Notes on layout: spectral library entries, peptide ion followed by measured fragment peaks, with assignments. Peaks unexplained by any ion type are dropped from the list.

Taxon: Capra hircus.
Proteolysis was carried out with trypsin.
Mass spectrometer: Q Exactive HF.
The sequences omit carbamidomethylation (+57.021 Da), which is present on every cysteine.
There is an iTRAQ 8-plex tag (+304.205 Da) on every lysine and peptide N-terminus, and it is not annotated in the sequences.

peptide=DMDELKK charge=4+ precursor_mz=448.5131
[102.05 3449] imm(E)
[104.05 4407] imm(M)
[305.21 2673] tag ion
[420.24 9999] b1
[442.31 4133] y2^2+
[451.31 6181] y1
[498.85 956] y3^2+
[551.28 1683] b2
[666.30 6687] b3
[767.35 1369] a4
[795.34 3735] b4
Assignment confidence: 99%

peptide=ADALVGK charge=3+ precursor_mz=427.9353
[305.21 1833] tag ion
[376.25 827] b1
[451.32 1687] y1
[491.27 9999] b2
[508.34 8855] y2
[534.32 1145] a3
[562.31 8478] b3
[607.41 982] y3
[647.40 1887] a4
[675.40 3159] b4
Assignment confidence: 99%

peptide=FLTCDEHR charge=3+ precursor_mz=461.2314
[110.07 4480] imm(H)
[112.09 767] imm(R-NH3)
[133.04 1966] imm(C(cam))
[158.09 809] y1-NH3
[175.12 5385] y1
[212.11 649] y3-H2O^2+
[249.10 708] internal-EH-H2O
[267.11 903] internal-EH
[295.15 941] y2-NH3
[312.18 4289] y2
[423.21 665] y3-H2O
[424.28 2946] a1
[441.22 2514] y3
[452.28 9999] b1
[537.37 662] a2
[556.25 2344] y4
[716.28 2688] y5
[817.33 1980] y6
Assignment confidence: 99%